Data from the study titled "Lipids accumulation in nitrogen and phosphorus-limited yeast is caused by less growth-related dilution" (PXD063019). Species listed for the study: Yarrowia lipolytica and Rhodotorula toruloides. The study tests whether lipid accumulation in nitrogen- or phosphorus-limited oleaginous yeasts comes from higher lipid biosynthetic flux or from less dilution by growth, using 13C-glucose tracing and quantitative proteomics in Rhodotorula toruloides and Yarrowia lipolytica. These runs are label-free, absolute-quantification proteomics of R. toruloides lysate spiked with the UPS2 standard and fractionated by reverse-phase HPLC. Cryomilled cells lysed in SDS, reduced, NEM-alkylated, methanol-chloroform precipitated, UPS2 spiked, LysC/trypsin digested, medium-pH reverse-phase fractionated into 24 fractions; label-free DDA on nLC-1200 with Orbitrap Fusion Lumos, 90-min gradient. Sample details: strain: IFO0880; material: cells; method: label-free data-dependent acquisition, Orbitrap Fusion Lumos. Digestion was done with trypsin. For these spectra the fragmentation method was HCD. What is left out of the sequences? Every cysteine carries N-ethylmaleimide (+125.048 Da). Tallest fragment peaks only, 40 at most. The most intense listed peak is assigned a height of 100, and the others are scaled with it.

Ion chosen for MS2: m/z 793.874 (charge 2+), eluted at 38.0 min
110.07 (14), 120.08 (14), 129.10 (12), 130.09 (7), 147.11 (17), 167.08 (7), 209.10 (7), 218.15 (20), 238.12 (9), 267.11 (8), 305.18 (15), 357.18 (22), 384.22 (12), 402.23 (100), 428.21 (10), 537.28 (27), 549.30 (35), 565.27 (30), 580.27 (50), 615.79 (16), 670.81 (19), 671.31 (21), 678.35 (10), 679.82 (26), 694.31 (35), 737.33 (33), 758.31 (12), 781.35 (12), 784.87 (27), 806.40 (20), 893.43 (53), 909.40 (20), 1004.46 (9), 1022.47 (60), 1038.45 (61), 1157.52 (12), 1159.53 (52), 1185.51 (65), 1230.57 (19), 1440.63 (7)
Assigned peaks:
| m/z | ion |
|---|---|
| 110.07 | imm. H |
| 120.08 | imm. F |
| 129.10 | y1-H2O |
| 130.09 | y1-NH3 |
| 147.11 | y1 |
| 209.10 | int(AH) |
| 218.15 | y2 |
| 267.11 | int(HE) |
| 305.18 | y3 |
| 357.18 | b3 |
| 384.22 | y4-H2O |
| 402.23 | y4 |
| 428.21 | b4 |
| 537.28 | a5 |
| 549.30 | y5 |
| 565.27 | b5 |
| 580.27 | y11^2+ |
| 615.79 | y12^2+ |
| 670.81 | y13-H2O^2+ |
| 671.31 | y13-NH3^2+ |
| 678.35 | y6 |
| 679.82 | y13^2+ |
| 694.31 | b6 |
| 737.33 | y14^2+ |
| 781.35 | b7 |
| 784.87 | p-H2O^2+ |
| 806.40 | y8 |
| 893.43 | y9 |
| 909.40 | b9 |
| 1004.46 | y10-H2O |
| 1022.47 | y10 |
| 1038.45 | b10 |
| 1157.52 | a11 |
| 1159.53 | y11 |
| 1185.51 | b11 |
| 1230.57 | y12 |
| 1440.63 | b14 |
Interpretation: IDQAHESGAEFPSAK
Estimated confidence: 99%
Other contenders: -
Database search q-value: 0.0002
Neutral mass: 1585.733 Da
Specificity: one end was not made by the enzyme
Stretches of unproven order: G8-A9